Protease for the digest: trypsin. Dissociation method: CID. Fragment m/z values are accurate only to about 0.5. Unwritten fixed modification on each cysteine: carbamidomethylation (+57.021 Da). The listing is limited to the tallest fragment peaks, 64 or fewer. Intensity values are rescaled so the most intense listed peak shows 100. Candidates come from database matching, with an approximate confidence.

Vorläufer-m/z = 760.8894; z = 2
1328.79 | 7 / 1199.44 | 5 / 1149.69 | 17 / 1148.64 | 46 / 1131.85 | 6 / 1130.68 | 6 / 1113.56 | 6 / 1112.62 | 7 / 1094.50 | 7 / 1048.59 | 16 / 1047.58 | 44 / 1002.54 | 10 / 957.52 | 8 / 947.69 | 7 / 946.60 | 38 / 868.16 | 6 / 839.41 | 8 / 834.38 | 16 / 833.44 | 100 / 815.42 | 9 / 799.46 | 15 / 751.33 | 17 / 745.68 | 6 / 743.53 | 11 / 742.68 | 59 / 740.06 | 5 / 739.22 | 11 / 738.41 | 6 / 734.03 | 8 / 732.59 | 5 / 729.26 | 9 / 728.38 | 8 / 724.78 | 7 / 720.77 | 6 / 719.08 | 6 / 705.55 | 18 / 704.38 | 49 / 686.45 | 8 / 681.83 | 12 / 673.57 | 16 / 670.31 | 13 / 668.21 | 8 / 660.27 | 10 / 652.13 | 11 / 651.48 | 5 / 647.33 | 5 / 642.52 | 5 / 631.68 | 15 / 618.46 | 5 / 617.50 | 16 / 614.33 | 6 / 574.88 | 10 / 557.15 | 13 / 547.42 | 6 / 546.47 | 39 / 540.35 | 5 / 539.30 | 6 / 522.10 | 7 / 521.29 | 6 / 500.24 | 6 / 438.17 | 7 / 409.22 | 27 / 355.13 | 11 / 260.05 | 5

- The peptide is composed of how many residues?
  Residues: 14.

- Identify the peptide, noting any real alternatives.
  TGTITTIESAHSFR [near certain]

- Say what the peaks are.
  260.05: b3, 355.13: b4-H2O, 409.22: y3, 546.47: y4, 557.15: b11^2+ or b6-H2O, 574.88: y10^2+, 617.50: y5, 618.46: y5 isotope, 631.68: y11^2+, 670.31: b7-H2O, 681.83: y12^2+, 686.45: y6-H2O, 704.38: y6, 705.55: y6 isotope, 799.46: b8-H2O, 815.42: y7-H2O, 833.44: y7, 834.38: y7 isotope, 946.60: y8, 947.69: y8 isotope, 957.52: b10-H2O, 1047.58: y9, 1048.59: y9 isotope, 1094.50: b11-H2O, 1112.62: b11, 1130.68: y10-H2O, 1131.85: y10-H2O isotope, 1148.64: y10, 1149.69: y10 isotope, 1328.79: b13-H2O

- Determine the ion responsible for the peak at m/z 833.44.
  The signal at m/z 833.44 corresponds to y7, namely the last 7 residues (ESAHSFR), charge 1+.